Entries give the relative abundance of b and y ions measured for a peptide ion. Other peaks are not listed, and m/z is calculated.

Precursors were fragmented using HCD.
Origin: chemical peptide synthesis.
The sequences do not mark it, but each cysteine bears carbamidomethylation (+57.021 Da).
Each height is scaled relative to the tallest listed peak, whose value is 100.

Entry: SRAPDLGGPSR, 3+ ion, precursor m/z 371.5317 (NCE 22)
158.09[1%] b3 2+
175.12[3%] y1
180.11[34%] y3 2+
206.62[1%] b4 2+
208.62[15%] y4 2+
237.13[9%] y5 2+
244.14[2%] b2
262.15[7%] y2
264.13[7%] b5 2+
293.67[5%] y6 2+
315.18[7%] b3
320.67[8%] b6 2+
349.19[9%] b7 2+
359.20[37%] y3
377.70[4%] b8 2+
399.71[1%] y8 2+
412.23[1%] b4
416.23[36%] y4
426.22[1%] b9 2+
435.23[1%] y9 2+
473.25[100%] y5
513.28[1%] y10 2+
527.26[97%] b5
586.33[4%] y6
640.34[15%] b6
697.36[6%] b7
701.36[1%] y7
754.38[3%] b8

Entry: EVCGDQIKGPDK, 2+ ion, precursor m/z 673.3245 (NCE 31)
147.11[13%] y1
229.12[12%] b2
262.14[3%] y2
359.19[11%] y3
389.15[5%] b3
393.23[1%] y7 2+
416.21[63%] y4
446.17[1%] b4
450.74[1%] y8 2+
479.25[6%] y9 2+
544.31[35%] y5
559.27[100%] y10 2+
561.20[1%] b5
608.80[13%] y11 2+
657.39[15%] y6
689.26[4%] b6
785.45[15%] y7
802.34[4%] b7
900.48[11%] y8
957.50[54%] y9
987.46[3%] b9
1117.53[50%] y10
1199.54[6%] b11

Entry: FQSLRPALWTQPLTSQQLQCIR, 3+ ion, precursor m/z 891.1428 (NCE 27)
175.12[24%] y1
276.13[17%] b2
288.20[7%] y2
448.23[30%] y3
457.27[6%] b8 2+
516.77[4%] y8 2+
550.31[20%] b9 2+
567.29[4%] y9 2+
576.29[34%] y4
600.83[21%] b10 2+
632.35[18%] b5
664.86[22%] b11 2+
672.36[90%] y11 2+
689.38[28%] y5
713.39[9%] b12 2+
736.39[3%] y12 2+
769.93[5%] b13 2+
800.44[8%] b7
817.43[28%] y6
820.45[6%] b14 2+
913.53[39%] b8
945.49[21%] y7
992.03[3%] b17 2+
1032.53[48%] y8
1098.59[3%] y18 2+
1099.60[30%] b9
1133.57[46%] y9
1198.65[16%] y20 2+
1200.65[23%] b10
1246.66[11%] y10
1328.71[75%] b11
1343.71[100%] y11
1471.77[4%] y12
1538.85[7%] b13

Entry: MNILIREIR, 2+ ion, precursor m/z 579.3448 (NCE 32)
175.12[44%] y1
246.09[38%] b2
287.18[1%] y4 2+
288.20[100%] y2
343.72[2%] y5 2+
359.17[17%] b3
371.23[1%] b6 2+
400.26[4%] y6 2+
417.25[10%] y3
435.75[1%] b7 2+
456.80[4%] y7 2+
472.26[4%] b4
513.82[4%] y8 2+
573.35[3%] y4
585.34[1%] b5
686.43[3%] y5
741.44[9%] b6
799.51[2%] y6
870.49[46%] b7
912.60[1%] y7
983.57[11%] b8

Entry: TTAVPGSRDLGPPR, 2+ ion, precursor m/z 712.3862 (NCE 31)
175.12[5%] y1
203.10[5%] b2
272.17[2%] y2
274.14[32%] b3
369.22[5%] y3
373.21[10%] b4
426.25[5%] y4
526.29[21%] y10 2+
527.28[1%] b6
539.33[100%] y5
575.82[4%] y11 2+
611.34[5%] y12 2+
614.31[1%] b7
654.36[3%] y6
661.86[3%] y13 2+
770.42[2%] b8
885.44[68%] b9
954.51[1%] y9
998.53[2%] b10
1051.56[11%] y10
1055.55[5%] b11
1221.67[1%] y12
1249.65[2%] b13

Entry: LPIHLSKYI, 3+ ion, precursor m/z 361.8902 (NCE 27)
132.10[51%] y1
295.17[30%] y2
380.72[100%] y6 2+
461.29[26%] b4
485.79[48%] y8 2+
510.29[38%] y4
760.44[42%] y6

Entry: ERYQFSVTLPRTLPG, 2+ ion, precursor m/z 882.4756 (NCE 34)
173.09[86%] y2
286.15[34%] b2
449.21[16%] b3
506.25[8%] b8 2+
577.27[8%] b4
640.38[48%] y6
689.37[41%] b11 2+
724.34[10%] b5
739.89[24%] b12 2+
739.90[24%] y13 2+
753.46[24%] y7
796.43[29%] b13 2+
817.95[100%] y14 2+
844.96[10%] b14 2+
854.51[41%] y8
910.44[12%] b7
953.58[21%] y9
1011.49[24%] b8
1040.61[61%] y10
1124.57[72%] b9
1187.68[55%] y11
1315.74[21%] y12
1478.78[45%] b12
1478.80[45%] y13

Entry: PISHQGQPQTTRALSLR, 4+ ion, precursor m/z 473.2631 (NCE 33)
175.12[8%] y1
211.14[3%] b2
218.12[2%] b4 2+
282.15[7%] b5 2+
288.20[1%] y2
298.18[1%] b3
310.66[5%] b6 2+
374.69[7%] b7 2+
375.24[2%] y3
381.56[14%] y10 3+
408.76[2%] y7 2+
423.22[1%] b8 2+
435.24[6%] b4
459.28[14%] y8 2+
468.24[1%] b13 3+
488.32[1%] y4
523.31[12%] y9 2+
531.63[10%] y14 3+
559.36[2%] y5
560.64[12%] y15 3+
571.84[100%] y10 2+
588.29[1%] b11 2+
598.33[7%] y16 3+
620.32[4%] b6
635.86[5%] y11 2+
664.38[26%] y12 2+
728.40[17%] y13 2+
748.37[4%] b7
796.93[1%] y14 2+
840.45[1%] y15 2+

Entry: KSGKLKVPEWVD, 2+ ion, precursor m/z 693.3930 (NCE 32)
134.04[5%] y1
216.13[10%] b2
233.11[28%] y2
401.25[18%] b4
419.19[10%] y3
514.33[16%] b5
577.34[100%] b10 2+
626.87[95%] b11 2+
642.43[18%] b6
645.29[45%] y5
741.50[67%] b7
744.36[12%] y6
872.45[8%] y7
967.59[35%] b9
985.54[15%] y8
1153.67[22%] b10
1170.65[9%] y10
1257.68[14%] y11

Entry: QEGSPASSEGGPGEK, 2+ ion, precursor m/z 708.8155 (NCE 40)
147.11[19%] y1
258.11[26%] b2
315.13[19%] b3
430.23[77%] y4
487.25[49%] y5
508.24[26%] y11 2+
544.27[57%] y6
673.32[31%] y7
760.35[54%] y8
847.38[89%] y9
918.42[43%] y10
1015.47[100%] y11
1159.52[35%] y13

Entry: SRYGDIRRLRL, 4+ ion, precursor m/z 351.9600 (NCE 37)
132.10[2%] y1
144.61[1%] y2 2+
238.50[100%] y5 3+
244.14[16%] b2
276.20[86%] y6 3+
279.20[8%] y4 2+
288.20[9%] y2
314.54[1%] y7 3+
333.55[1%] y8 3+
357.25[8%] y5 2+
387.90[2%] y9 3+
401.29[6%] y3
407.20[2%] b3
413.79[1%] y6 2+
424.72[1%] b7 2+
464.23[4%] b4
499.81[1%] y8 2+
557.39[1%] y4
559.31[1%] b9 2+
579.25[31%] b5

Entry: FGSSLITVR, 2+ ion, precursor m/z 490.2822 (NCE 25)
175.12[8%] y1
205.10[66%] b2
244.66[1%] y4 2+
274.19[8%] y2
292.13[23%] b3
301.21[4%] y5 2+
344.72[1%] y6 2+
375.24[55%] y3
379.16[5%] b4
388.24[6%] y7 2+
416.75[1%] y8 2+
488.32[100%] y4
492.25[12%] b5
601.40[41%] y5
605.33[3%] b6
688.44[42%] y6
706.38[1%] b7
775.47[63%] y7
805.45[1%] b8
832.49[60%] y8

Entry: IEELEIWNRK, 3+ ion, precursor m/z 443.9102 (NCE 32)
147.11[3%] y1
243.13[52%] b2
302.17[5%] y4 2+
303.21[6%] y2
358.71[14%] y5 2+
372.18[24%] b3
417.26[32%] y3
423.24[10%] y6 2+
479.78[22%] y7 2+
485.26[3%] b4
544.30[12%] y8 2+
603.34[100%] y4
608.82[22%] y9 2+
614.30[3%] b5
716.42[59%] y5
727.39[1%] b6
845.46[48%] y6
958.55[18%] y7
1087.59[1%] y8

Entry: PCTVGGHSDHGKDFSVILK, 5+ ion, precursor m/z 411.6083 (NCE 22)
147.11[36%] y1
187.14[16%] y3 2+
236.68[5%] y4 2+
258.09[8%] b2
260.20[61%] y2
280.19[1%] y5 2+
350.15[7%] b10 3+
353.73[1%] y6 2+
355.16[5%] b7 2+
359.14[8%] b3
369.15[1%] b11 3+
373.28[97%] y3
381.89[3%] y10 3+
398.67[2%] b8 2+
411.24[53%] y7 2+
449.24[3%] y12 3+
450.19[3%] b13 3+
456.19[6%] b9 2+
458.21[2%] b4
472.35[23%] y4
494.93[5%] y13 3+
499.22[10%] b14 3+
503.80[5%] y9 2+
513.94[3%] y14 3+
524.72[3%] b10 2+
528.23[100%] b15 3+
532.94[35%] y15 3+
559.38[3%] y5
561.25[53%] b16 3+
565.97[3%] y16 3+
572.33[2%] y10 2+
598.95[4%] b17 3+
617.28[2%] b12 2+
673.36[2%] y12 2+
674.79[3%] b13 2+
841.37[2%] b16 2+